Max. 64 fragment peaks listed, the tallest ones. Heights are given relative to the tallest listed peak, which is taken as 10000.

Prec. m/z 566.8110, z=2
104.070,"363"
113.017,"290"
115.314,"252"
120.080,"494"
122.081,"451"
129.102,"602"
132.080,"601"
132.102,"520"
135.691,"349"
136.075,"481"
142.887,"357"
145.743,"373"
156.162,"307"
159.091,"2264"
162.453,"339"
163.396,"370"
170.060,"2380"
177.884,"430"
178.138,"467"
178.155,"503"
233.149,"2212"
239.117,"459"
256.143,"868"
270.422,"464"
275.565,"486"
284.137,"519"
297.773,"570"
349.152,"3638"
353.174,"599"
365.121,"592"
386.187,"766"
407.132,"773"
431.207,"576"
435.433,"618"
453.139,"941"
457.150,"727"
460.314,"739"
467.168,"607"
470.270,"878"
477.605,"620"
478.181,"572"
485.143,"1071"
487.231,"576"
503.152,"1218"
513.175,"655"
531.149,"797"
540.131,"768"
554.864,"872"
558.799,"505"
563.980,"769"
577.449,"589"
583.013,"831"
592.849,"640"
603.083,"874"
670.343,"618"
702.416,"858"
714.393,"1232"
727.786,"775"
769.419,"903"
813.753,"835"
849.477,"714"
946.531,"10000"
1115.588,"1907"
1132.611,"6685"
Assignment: WPFNQKVTL [99%]
Formula: C55H81N13O13 | Monoisotopic mass: 1131.6077 Da | Precursor mass error: -0.2 ppm | Matched intensity: 45% | Backbone bonds with an ion: 6 of 8 | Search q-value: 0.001 | Source protein: TNF receptor-associated factor 2 (TRAF2, Q12933) | Protein positions: 424-432 | Observed mass: 1131.607 Da
Peak annotations:
y8	946.531
parent	1132.611
imm(W)	159.091
y2	233.149
internal-PFNQKV	714.393
internal-NQKV	470.270
a2	256.143
y6	702.416
y4	460.314
y7	849.477
internal-PFNQ	487.231
b3	431.207
y1	132.102
b2	284.137
imm(F)	120.080

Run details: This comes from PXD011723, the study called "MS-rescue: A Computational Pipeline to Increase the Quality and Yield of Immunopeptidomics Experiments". Organism(s): Homo sapiens. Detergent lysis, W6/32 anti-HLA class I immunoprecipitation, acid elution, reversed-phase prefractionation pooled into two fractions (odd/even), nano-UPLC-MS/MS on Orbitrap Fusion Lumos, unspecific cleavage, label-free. Protease: none. Note that the instrument was Orbitrap Fusion Lumos.